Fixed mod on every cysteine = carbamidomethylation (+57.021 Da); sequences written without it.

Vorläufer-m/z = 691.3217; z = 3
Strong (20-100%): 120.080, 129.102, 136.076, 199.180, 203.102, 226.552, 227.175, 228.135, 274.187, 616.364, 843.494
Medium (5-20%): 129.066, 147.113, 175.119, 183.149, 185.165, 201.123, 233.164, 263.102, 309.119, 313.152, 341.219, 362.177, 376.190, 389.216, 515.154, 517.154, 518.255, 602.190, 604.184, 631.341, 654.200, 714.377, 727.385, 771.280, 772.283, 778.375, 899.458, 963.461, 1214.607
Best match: LIFDVEMNM(+15.99)GQM(+15.99)LEDVR, probability 55%; else LIFDVEM(+15.99)NMGQM(+15.99)LEDVR, probability 40%
The fragments leave the site open.
Peak labels (top candidate): 120.080 immonium F | 175.119 y1 | 199.180 a2 | 227.175 b2 | 274.187 y2 | 376.190 int IFD | 389.216 y3 | 518.255 y4 | 631.341 y5 | 714.377 y6-64 | 778.375 y6 | 899.458 y8-64 | 963.461 y8

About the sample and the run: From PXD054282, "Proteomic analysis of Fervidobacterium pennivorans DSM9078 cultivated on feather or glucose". Origin (species): Fervidobacterium pennivorans DSM 9078. The sample: strain: DSM 9078; genome: CP003260. Protease used: trypsin. Which instrument? Orbitrap Exploris 480.